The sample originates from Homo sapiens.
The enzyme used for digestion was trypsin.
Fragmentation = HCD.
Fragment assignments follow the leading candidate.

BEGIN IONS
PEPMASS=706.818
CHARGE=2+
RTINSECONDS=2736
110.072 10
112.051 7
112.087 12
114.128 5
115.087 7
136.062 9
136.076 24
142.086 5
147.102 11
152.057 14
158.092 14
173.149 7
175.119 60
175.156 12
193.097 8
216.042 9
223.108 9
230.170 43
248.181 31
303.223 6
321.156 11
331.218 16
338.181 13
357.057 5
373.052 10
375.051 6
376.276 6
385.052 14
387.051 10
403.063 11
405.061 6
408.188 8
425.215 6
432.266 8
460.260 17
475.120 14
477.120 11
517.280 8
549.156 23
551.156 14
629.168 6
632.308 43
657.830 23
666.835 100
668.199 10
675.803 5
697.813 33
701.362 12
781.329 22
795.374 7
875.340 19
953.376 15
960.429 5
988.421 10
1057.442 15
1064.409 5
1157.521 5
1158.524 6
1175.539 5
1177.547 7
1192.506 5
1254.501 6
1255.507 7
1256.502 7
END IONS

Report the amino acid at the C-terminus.
It is arginine (R).

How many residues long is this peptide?
9 residues long.

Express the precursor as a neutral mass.
1411.621 Da [(m/z − 1.00728) × 2].

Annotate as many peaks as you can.
175.119: y1 +R | 338.181: y2 +Y | 425.215: y3 +S | 781.329: y5 +Y[Phospho]I | 632.308: b4 | 875.340: b5 +Y[Phospho] | 988.421: b6 +I | 158.092: y1-17 | 321.156: y2-17 | 408.188: y3-17 | 1057.442: b7-18 | 960.429: a6 | 657.830: prec-98(2+) | 697.813: prec-18(2+) | 112.087: Imm-R-17 | 136.076: Imm-Y | 216.042: Imm-Y(ph) | 230.170: whole tag

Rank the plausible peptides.
1. [TMT6plex]-GC[Carbamidomethyl]GQY[Phospho]ISYR, probability 0.99